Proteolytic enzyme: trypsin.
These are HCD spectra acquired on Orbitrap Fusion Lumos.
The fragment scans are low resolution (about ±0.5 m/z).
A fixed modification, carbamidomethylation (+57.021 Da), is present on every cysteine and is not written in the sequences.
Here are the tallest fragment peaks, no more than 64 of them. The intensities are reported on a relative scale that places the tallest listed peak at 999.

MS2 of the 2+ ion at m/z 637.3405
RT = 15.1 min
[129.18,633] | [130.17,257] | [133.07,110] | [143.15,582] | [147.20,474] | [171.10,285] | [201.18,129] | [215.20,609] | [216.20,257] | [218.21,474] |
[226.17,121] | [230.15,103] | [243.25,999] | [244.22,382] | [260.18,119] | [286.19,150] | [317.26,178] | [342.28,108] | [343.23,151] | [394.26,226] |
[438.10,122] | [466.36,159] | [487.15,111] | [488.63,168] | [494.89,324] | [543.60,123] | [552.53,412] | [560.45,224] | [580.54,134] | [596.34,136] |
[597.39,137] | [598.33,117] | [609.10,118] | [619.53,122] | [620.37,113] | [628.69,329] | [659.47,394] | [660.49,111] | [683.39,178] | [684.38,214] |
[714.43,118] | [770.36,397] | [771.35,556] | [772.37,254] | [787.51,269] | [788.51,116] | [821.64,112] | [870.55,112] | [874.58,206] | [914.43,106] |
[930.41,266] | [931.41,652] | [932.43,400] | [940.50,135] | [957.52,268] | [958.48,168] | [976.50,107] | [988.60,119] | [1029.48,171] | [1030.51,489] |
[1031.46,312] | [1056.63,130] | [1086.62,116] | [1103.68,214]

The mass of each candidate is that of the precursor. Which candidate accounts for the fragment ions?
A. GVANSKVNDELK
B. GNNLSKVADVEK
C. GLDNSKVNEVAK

C, namely GLDNSKVNEVAK. The number of matched b and y ions is 7 for A, 9 for B and 20 for C.

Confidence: confident
Peak identities:
129.18  y1-18
143.15  a2
218.21  y2
147.20  y1
552.53  y10^2+
659.47  y6
628.69  precursor-18^2+
494.89  y9^2+
171.10  b2
787.51  y7
957.52  b9
394.26  y7^2+
560.45  y5
1103.68  y10
874.58  y8
317.26  y3
958.48  b9 13C
286.19  b3
597.39  b6-18
940.50  b9-17
1056.63  b10
201.18  y2-17
438.10  y8^2+
988.60  y9
609.10  y11^2+
714.43  b7
788.51  y7 13C
1086.62  y10-17
487.15  b5
660.49  y6 13C